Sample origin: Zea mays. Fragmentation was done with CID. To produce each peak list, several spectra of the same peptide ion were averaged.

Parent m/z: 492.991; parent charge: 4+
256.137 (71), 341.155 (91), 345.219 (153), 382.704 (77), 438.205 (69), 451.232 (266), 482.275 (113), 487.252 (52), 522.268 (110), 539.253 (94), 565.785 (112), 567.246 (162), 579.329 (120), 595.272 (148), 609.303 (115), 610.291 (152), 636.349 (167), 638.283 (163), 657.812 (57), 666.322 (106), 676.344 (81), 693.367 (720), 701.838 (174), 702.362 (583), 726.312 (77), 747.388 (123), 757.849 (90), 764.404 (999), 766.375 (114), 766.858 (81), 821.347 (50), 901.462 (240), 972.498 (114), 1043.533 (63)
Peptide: PWGPEANSSAAHAGGPHAVR [high]
Calculated monoisotopic mass: 1967.9351 Da
Residues the ladder does not order: P1-G3, A18-R20
Interpreted peaks:
- 256.14: a(2)
- 341.16: b(3)
- 345.22: y(3)
- 382.70: y(8)(2+)
- 438.21: b(4)
- 451.23: y(9)(2+)
- 482.28: y(4)
- 522.27: y(11)(2+)
- 539.25: a(5)
- 565.79: y(12)(2+)
- 567.25: b(5)
- 579.33: y(5)
- 609.30: y(13)(2+)
- 610.29: a(6)
- 636.35: y(6)
- 638.28: b(6)
- 657.81: y(14)-NH3(2+)
- 666.32: y(14)(2+)
- 676.34: y(7)-NH3
- 693.37: y(7)
- 701.84: y(15)(2+)
- 757.85: y(16)-NH3(2+)
- 764.40: y(8)
- 821.35: b(8)-H2O
- 901.46: y(9)
- 972.50: y(10)
- 1043.53: y(11)